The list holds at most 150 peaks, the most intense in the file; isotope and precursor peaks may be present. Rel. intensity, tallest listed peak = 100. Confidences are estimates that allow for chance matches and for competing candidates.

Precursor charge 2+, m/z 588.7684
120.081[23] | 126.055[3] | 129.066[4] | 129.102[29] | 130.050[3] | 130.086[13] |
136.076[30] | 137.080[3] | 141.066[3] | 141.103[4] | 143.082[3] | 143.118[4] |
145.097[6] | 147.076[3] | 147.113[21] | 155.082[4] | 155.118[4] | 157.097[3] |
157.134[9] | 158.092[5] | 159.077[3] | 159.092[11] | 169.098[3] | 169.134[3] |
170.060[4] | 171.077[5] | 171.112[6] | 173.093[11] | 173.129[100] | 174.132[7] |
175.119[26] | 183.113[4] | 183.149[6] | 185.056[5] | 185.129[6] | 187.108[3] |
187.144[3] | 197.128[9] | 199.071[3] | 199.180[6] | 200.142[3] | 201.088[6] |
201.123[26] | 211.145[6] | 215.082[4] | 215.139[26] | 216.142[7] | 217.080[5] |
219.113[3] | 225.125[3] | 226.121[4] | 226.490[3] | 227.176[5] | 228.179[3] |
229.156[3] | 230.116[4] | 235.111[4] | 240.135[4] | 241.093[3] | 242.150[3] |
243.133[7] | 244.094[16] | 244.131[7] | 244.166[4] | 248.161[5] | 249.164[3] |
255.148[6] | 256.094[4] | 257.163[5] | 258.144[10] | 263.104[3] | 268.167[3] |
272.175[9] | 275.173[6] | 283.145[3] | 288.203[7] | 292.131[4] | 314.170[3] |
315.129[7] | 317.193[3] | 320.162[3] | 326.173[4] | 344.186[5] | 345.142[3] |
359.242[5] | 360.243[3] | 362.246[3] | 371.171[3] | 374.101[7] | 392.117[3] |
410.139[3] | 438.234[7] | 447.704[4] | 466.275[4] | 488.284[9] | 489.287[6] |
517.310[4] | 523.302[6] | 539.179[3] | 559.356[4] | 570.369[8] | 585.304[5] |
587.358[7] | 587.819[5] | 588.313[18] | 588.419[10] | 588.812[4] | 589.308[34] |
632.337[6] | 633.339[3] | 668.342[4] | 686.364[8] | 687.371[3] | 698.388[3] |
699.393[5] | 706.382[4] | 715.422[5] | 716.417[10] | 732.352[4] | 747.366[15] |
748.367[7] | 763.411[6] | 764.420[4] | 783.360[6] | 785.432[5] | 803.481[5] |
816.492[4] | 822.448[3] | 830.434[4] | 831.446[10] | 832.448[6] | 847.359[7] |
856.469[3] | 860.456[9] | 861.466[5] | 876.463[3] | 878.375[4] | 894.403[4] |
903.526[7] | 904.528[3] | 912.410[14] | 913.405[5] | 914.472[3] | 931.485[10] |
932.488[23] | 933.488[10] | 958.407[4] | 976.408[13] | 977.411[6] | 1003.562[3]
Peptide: SLEDM[+15.9949]FYQK, 0.99
Mods: oxidation on M5 | Monoisotopic mass: 1175.5169 Da | Share of listed intensity explained: 32% | Backbone bonds with an ion: 6 of 8 | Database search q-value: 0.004 | Observed mass: 1175.522 Da
Peak assignments:
147.113: y1
275.173: y2
438.234: y3
585.304: y4
847.359: y6
976.408: y7
201.123: b2
129.102: y1-H2O
130.086: y1-NH3
257.163: y2-H2O
258.144: y2-NH3
668.342: y5-CH4SO
912.410: y7-CH4SO
958.407: y7-H2O
183.113: b2-H2O
173.129: a2
410.139: DM[+15.9949]F internal
539.179: EDM[+15.9949]F internal
120.081: Imm-F
136.076: Imm-Y
137.080: Imm-Y 13C
174.132: a2 13C
977.411: y7 13C

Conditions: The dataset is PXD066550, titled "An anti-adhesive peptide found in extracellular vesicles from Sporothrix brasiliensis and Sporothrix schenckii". Sample species: Sporothrix sp. The digesting enzyme was trypsin. Data were collected with HCD fragmentation on Orbitrap Exploris 480.